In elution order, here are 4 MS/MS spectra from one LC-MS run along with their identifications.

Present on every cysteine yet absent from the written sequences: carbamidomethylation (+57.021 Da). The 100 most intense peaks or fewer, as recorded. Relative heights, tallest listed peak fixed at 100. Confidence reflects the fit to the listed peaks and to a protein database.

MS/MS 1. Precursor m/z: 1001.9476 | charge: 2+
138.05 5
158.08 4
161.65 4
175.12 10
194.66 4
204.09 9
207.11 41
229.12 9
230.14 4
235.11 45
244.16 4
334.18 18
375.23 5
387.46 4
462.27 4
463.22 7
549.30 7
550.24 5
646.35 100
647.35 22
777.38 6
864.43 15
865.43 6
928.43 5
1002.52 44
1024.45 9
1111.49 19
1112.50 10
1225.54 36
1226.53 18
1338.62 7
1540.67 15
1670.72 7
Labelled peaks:
* 175.12 = y1
* 375.23 = y3
* 462.27 = y4
* 549.30 = y5
* 646.35 = y6
* 777.38 = y7
* 864.43 = y8
* 1024.45 = y9
* 1111.49 = y10
* 1225.54 = y11
* 1338.62 = y12
* 1540.67 = y14
* 235.11 = b2
* 334.18 = b3
* 463.22 = b4
* 550.24 = b5
* 207.11 = a2
* 229.12 = int. VE
* 647.35 = y6 13C
* 865.43 = y8 13C
* 1112.50 = y10 13C
* 1226.53 = y11 13C
Best hit: AYVESDLNSCSMPSSSIR, confident, 99%
Formula: C81H131N23O32S2

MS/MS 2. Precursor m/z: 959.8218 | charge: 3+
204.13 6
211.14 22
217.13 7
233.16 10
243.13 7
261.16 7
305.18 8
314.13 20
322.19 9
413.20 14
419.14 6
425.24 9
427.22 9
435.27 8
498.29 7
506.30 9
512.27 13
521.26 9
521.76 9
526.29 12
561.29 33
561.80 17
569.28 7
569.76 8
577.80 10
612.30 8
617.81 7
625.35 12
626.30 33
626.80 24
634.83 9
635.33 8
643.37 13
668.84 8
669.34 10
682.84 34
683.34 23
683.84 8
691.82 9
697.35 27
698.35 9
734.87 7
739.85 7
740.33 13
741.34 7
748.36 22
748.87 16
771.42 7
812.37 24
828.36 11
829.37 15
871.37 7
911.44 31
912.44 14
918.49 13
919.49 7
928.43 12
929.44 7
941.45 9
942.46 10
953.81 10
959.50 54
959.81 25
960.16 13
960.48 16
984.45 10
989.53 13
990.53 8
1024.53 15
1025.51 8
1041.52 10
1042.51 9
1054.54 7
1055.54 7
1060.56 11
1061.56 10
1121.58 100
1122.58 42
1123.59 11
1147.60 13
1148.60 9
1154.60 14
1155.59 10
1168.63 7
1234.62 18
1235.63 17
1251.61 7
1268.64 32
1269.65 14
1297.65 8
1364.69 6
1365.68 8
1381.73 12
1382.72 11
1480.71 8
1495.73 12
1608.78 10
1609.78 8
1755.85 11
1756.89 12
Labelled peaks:
* 204.13 = y2
* 305.18 = y3
* 697.35 = y7
* 812.37 = y8
* 911.44 = y9
* 1024.53 = y10
* 1121.58 = y11
* 561.29 = y11^2
* 1268.64 = y12
* 634.83 = y12^2
* 1381.73 = y13
* 211.14 = b2
* 427.22 = b4
* 526.29 = b5
* 625.35 = b6
* 569.28 = b10^2
* 1251.61 = b11
* 626.30 = b11^2
* 1364.69 = b12
* 682.84 = b12^2
* 1495.73 = b13
* 748.36 = b13^2
* 1608.78 = b14
* 1755.85 = b15
* 1365.68 = b25^2
* 739.85 = b13-NH3^2
* 498.29 = a5
* 953.81 = prec-NH3^3
* 233.16 = int. LF-CO
* 261.16 = int. LF
* 314.13 = int. PTD
* 413.20 = int. PTDV
* 425.24 = int. PLVD
* 512.27 = int. PTDVV
* 740.33 = int. PDHYNL
* 561.80 = y11^2 13C
* 626.80 = b11^2 13C
* 635.33 = y12^2 13C
* 683.34 = b12^2 13C
* 683.84 = b12^2 13C2
* 698.35 = y7 13C
* 741.34 = int. PDHYNL 13C
* 748.87 = b13^2 13C
* 912.44 = y9 13C
* 1122.58 = y11 13C
* 1123.59 = y11 13C2
* 1269.65 = y12 13C
* 1382.72 = y13 13C
* 1609.78 = b14 13C
Best hit: LPTDVVPDHYNLMLFPLVDGSTFTGK picked at isotope +1, confident, 99%
Formula: C133H202N30O39S
From protein: Aminopeptidase (TRIADDRAFT_36517, B3S7T8)
Protein positions: 5-30

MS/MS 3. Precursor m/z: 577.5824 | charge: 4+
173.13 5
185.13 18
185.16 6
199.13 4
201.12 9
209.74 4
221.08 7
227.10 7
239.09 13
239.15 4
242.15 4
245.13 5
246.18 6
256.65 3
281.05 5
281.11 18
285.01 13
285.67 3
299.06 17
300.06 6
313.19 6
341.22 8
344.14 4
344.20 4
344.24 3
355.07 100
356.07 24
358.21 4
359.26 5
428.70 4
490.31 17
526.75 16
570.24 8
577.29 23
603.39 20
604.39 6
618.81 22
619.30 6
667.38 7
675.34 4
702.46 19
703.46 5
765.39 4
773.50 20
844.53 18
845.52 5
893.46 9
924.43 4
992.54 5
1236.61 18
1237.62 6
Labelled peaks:
* 246.18 = y2
* 359.26 = y3
* 490.31 = y4
* 603.39 = y5
* 702.46 = y6
* 773.50 = y7
* 844.53 = y8
* 185.13 = b2
* 313.19 = b3
* 667.38 = b6
* 893.46 = b8
* 992.54 = b9
* 1236.61 = b11
* 618.81 = b11^2
* 675.34 = b12^2
* 242.15 = int. AAV
* 344.14 = int. VED
* 344.20 = int. VIM
* 358.21 = int. IMI
* 570.24 = int. PEVED
* 604.39 = y5 13C
* 703.46 = y6 13C
* 1237.62 = b11 13C
Best hit: ALQKPEPEVEDLLAAVIMIVK picked at isotope +1, confident, 99%
Formula: C105H180N24O31S
From protein: AAA+ ATPase domain-containing protein (TRIADDRAFT_19158, B3RM51)
Protein positions: 964-984

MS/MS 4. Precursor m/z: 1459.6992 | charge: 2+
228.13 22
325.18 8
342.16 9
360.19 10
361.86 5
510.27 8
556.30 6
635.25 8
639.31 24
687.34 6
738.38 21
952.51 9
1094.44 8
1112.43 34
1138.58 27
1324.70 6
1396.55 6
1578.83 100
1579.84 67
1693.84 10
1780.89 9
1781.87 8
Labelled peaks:
* 510.27 = y4
* 639.31 = y5
* 738.38 = y6
* 952.51 = y8
* 1138.58 = y9
* 1578.83 = y13
* 1693.84 = y14
* 1780.89 = y15
* 228.13 = b2
* 325.18 = b3
* 360.19 = int. PVY
* 635.25 = int. PVYCD
* 1579.84 = y13 13C
Best hit: VQPVYCDFQSDPPFVWTLVESFTR picked at isotope +1, probable, 90%
Formula: C136H193N31O39S
From protein: Uncharacterized protein (TRIADDRAFT_59873, B3S6N9)
Protein positions: 65-88

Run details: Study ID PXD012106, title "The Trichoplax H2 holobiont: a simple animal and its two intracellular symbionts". The sample under study is from Trichoplax sp. H2. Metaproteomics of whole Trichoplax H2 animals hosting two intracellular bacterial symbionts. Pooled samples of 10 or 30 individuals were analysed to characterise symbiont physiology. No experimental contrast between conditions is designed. Sample details: material: whole animals. Enzymatic digestion was performed using trypsin. Instrument used: Q Exactive. Fragmentation used: HCD.